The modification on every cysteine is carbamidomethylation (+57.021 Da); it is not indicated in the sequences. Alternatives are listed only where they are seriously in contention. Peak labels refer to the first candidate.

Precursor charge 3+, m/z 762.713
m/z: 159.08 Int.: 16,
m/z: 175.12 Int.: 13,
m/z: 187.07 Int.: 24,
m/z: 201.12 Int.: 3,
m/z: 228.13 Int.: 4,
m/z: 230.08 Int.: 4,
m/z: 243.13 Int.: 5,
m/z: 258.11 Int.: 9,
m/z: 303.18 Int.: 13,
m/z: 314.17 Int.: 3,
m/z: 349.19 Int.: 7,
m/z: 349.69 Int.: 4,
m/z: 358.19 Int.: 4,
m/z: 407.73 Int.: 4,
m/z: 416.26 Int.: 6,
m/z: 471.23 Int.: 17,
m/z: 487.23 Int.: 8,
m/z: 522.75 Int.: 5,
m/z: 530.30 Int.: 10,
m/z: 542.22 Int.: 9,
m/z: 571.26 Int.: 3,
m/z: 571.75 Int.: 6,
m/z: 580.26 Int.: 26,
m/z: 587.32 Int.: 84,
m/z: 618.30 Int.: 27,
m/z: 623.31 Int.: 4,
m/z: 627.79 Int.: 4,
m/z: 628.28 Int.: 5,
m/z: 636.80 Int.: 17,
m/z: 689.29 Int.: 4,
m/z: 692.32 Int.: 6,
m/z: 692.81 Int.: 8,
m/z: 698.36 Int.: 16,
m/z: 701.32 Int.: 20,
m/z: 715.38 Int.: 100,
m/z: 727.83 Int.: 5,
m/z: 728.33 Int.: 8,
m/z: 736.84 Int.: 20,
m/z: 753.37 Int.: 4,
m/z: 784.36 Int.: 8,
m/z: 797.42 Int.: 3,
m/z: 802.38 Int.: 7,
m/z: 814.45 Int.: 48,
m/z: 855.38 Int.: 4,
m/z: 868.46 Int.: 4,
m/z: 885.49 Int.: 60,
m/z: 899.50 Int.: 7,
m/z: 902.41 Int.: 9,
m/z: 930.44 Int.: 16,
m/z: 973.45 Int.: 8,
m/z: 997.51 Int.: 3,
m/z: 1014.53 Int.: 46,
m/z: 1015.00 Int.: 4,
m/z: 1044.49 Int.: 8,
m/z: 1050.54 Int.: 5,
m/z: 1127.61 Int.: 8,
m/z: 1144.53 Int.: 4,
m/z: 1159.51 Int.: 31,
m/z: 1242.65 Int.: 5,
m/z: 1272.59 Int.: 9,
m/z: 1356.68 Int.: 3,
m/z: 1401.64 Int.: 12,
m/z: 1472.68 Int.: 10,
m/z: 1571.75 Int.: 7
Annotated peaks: {"175.12": "y1 +R", "303.18": "y2 +Q", "416.26": "y3 +I", "530.30": "y4 +N", "587.32": "y5 +G", "715.38": "y6 +Q", "358.19": "y6^2", "814.45": "y7 +V", "407.73": "y7^2", "885.49": "y8 +A", "1014.53": "y9 +E", "1127.61": "y10 +L", "1242.65": "y11 +D", "1356.68": "y12 +N", "1015.00": "y18^2", "1050.54": "y19^2 +A", "187.07": "b2 +DA", "258.11": "b3 +A", "471.23": "b5 +GR", "618.30": "b6 +F", "802.38": "b8 +PS", "930.44": "b9 +Q", "1044.49": "b10 +N", "522.75": "b10^2", "1159.51": "b11 +D", "580.26": "b11^2", "1272.59": "b12 +L", "636.80": "b12^2", "1401.64": "b13 +E", "701.32": "b13^2", "1472.68": "b14 +A", "736.84": "b14^2", "1571.75": "b15 +V", "698.36": "y6-NH3", "797.42": "y7-NH3", "868.46": "y8-NH3", "997.51": "y9-NH3", "571.26": "b11-H2O^2", "571.75": "b11-NH3^2", "627.79": "b12-H2O^2", "628.28": "b12-NH3^2", "692.32": "b13-H2O^2", "692.81": "b13-NH3^2", "727.83": "b14-H2O^2", "728.33": "b14-NH3^2", "159.08": "a2", "228.13": "int(VQ)", "230.08": "int(ND)", "243.13": "int(LE)", "314.17": "int(LEA)", "542.22": "int(PSQND)"}
Putative IDs:
* DAAGRFPSQNDLEAVQGNIQR | 99%
Formula: C95H152N32O34
Calculated monoisotopic mass: 2285.1149 Da
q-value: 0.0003
Precursor neutral mass: 2285.117 Da
Termini: one end was not made by the enzyme
Order not fixed by the main ion series: D1-A2, G4-R5, P7-S8

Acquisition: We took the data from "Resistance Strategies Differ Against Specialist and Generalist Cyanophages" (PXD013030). The sample: organism: Synechococcus; treatment: cyanophage infection. Digestion of the proteins employed trypsin. Spectra were acquired by HCD fragmentation; the instrument was Q Exactive.